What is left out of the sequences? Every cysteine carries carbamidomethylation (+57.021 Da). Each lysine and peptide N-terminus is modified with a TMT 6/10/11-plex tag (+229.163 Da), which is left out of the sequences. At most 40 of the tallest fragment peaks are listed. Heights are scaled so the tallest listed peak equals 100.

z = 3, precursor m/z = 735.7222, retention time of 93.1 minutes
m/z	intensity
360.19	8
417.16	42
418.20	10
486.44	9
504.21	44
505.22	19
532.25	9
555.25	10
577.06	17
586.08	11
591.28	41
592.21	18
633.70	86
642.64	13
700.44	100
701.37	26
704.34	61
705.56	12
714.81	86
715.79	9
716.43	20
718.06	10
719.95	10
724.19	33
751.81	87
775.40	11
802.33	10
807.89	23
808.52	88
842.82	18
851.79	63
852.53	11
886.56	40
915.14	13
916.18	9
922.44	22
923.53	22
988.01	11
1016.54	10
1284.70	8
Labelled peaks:
700.44 → b6
751.81 → b15++
851.79 → b17++
704.34 → y7
504.21 → y5
417.16 → y4
591.28 → y6
701.37 → b6 13C
807.89 → b16++
922.44 → y9
505.22 → y5 13C
592.21 → y6 13C
577.06 → b12-H2O++
642.64 → b13++
775.40 → y8
988.01 → b20++
586.08 → b12++
418.20 → y4 13C
532.25 → b4
360.19 → y3
Candidate sequences:
1. SSGAPAPGSGATIFALSSGQGR (confidence 0.90)
Modified residues: only the fixed ones
Calculated mass: 2204.1388 Da
Precursor mass error: +2.7 ppm
Matched intensity: 55%
Bonds covered: 11 of 21
Source protein: 5-taurinomethyluridine-[tRNA] synthase subunit GTPB3, mitochondrial (GTPBP3, Q969Y2)
Position in protein: 24-45
Neutral mass: 2204.145 Da
Stretches of unproven order: S1-A4, P5-A6, P7-T12, G21-R22

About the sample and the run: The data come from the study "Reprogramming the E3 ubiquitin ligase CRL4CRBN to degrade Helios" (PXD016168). Sample species: Homo sapiens. Sample conditions: run type: fraction series; strain: Jurkat; material: cells; health: T-cell acute lymphoblastic leukemia cell line; time: 4 hours; tmt channels: vehicle (DMSO) x3, ALV1 1 µM, ALV2 1 µM; fraction: 6. Enzymatic digestion was performed using trypsin. MS/MS on Orbitrap Fusion Lumos, fragmentation by CID. Fragments were measured at unit resolution, so match them within 0.5 m/z.